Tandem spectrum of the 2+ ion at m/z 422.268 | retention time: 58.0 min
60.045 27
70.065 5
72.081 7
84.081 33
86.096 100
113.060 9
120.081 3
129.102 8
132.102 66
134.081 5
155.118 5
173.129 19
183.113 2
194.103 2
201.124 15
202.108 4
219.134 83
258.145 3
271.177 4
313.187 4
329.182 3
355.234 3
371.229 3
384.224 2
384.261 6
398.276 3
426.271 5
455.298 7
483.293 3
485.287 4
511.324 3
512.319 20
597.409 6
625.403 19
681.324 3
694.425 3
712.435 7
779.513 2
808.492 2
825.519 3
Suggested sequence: KAALAGLSL, confident, 99%
PTMs: none; Formula: C38H70N10O11; Monoisotopic mass: 842.5226 Da; Protein: DNA-binding protein SMUBP-2 (IGHMBP2, P38935); Residues: 412-420; Observed mass: 842.521 Da; Residues the ladder does not order: K1-A3
Matched peaks: 132.10 (y1 +L), 219.13 (y2 +S), 271.18 (b3 +KAA), 384.26 (b4 +L), 455.30 (b5 +A), 512.32 (b6 +G), 625.40 (b7 +L), 712.44 (b8 +S), 201.12 (y2-H2O), 371.23 (y4-H2O), 183.11 (b2-NH3), 694.43 (b8-H2O), 597.41 (a7), 258.15 (int. GLS), 313.19 (int. ALAG), 329.18 (int. AGLS), 355.23 (int. LAGL), 60.05 (imm S), 84.08 (imm K-NH3), 86.10 (imm L/I)

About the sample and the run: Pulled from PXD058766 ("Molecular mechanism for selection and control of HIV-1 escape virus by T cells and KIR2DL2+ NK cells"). Organisms in this study: Homo sapiens and Human immunodeficiency virus 1. Recorded for this sample: strain: CD4.221-C*12:02; material: B lymphoblastoid cells; treatment: HIV-1 NL4-3 PolV472A infection; genotype: virus Pol V472A mutant; time: 3 days post infection; extract: HLA class I peptides (W6/32 immunoprecipitation); fraction: even fraction pool. Enzyme field: none; sample not digested. The mass spectrometer was Q Exactive HF.